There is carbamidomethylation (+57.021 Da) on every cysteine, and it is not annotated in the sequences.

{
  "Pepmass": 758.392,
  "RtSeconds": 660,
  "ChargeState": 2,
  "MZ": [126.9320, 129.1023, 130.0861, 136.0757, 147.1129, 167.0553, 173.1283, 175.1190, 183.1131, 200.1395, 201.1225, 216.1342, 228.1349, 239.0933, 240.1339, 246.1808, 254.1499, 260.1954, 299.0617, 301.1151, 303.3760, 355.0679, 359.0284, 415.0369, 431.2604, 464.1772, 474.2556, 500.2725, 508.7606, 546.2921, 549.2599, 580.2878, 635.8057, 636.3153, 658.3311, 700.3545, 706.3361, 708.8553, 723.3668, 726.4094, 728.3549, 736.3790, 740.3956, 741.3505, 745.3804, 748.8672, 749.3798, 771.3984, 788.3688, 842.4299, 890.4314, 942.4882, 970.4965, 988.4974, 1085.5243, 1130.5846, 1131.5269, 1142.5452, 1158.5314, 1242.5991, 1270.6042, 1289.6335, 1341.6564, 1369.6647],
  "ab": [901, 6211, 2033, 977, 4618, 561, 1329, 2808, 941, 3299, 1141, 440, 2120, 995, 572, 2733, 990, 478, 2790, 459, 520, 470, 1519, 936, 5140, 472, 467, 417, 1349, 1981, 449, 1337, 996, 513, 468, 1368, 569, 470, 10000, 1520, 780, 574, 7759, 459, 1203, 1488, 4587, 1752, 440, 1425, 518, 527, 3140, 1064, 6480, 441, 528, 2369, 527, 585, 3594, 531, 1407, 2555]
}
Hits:
1) VTAIDRDAGAN(deam)GQVK (prob. 0.99)
Mods: deamidation on N11
Formula: C62H106N20O24
Intensity explained: 60%
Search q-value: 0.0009
Protein: Protocadherin Fat 4 (FAT4, A0A2B4T2G2)
Protein positions: 1119-1133
Taxon: Stylophora pistillata
Neutral mass: 1514.769 Da
Order not shown by the fragments: A3-I4, R6-D7, G9-A10
Peak assignments:
1085.5243 → b11
129.1023 → y1-H2O
431.2604 → y4
147.1129 → y1
749.3798 → parent-H2O++
1270.6042 → b13
200.1395 → internal-QV-CO
970.4965 → b10
246.1808 → y2
1369.6647 → b14
1142.5452 → b12
228.1349 → internal-QV
130.0861 → y1-NH3
546.2921 → y5
771.3984 → b7
842.4299 → b8
700.3545 → y14-NH3++
508.7606 → y10++
173.1283 → a2
745.3804 → y8
201.1225 → b2
635.8057 → b13++
254.1499 → b3-H2O
183.1131 → b2-H2O
728.3549 → y8-NH3
1242.5991 → a13
1131.5269 → y11
708.8553 → y14++
658.3311 → y13++
301.1151 → internal-N(deam)GQ
500.2725 → b5

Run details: Proteins were cut into peptides with trypsin. Fragmentation mode: HCD.